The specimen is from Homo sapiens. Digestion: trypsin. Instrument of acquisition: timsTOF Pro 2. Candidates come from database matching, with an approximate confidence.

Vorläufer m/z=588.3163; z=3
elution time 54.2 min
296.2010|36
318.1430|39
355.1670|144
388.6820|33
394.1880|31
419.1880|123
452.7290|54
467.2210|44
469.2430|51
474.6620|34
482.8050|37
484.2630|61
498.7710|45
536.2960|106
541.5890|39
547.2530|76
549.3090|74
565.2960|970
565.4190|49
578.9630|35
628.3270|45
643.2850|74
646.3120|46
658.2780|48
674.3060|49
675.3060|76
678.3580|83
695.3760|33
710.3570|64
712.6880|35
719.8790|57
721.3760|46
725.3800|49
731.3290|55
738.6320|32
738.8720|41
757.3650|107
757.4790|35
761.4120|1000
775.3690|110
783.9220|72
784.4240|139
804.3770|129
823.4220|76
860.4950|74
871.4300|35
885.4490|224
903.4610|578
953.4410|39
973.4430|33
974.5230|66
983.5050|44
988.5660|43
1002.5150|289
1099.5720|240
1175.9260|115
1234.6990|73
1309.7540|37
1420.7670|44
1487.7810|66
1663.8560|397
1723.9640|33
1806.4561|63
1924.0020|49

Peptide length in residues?
A total of 16 residues.

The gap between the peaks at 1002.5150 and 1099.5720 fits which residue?
Observed difference: 97.0570. Matching residue: proline (P). Residue mass: 97.0528.

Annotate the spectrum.
565.2960 (y5), 761.4120 (y7), 860.4950 (y8), 988.5660 (y9), 783.9220 (y14^2), 1663.8560 (y15), 674.3060 (b6), 775.3690 (b7), 903.4610 (b8), 1002.5150 (b9), 1099.5720 (b10), 394.1880 (y3-NH3), 1234.6990 (y11-H2O), 1420.7670 (y13-NH3), 823.4220 (y15-H2O^2), 757.3650 (b7-H2O), 885.4490 (b8-H2O), 646.3120 (a6), 974.5230 (a9), 318.1430 (int PGY), 419.1880 (int PGYT)

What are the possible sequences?
VPEQGYTKVPVPGYTK (prob. 98%)

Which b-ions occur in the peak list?
b6, b7, b8, b9 and b10.

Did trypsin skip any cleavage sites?
1 altogether: after K8.

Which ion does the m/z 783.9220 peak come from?
m/z 783.9220 is labelled y14^2, which refers to the last 14 residues (EQGYTKVPVPGYTK), charge 2+.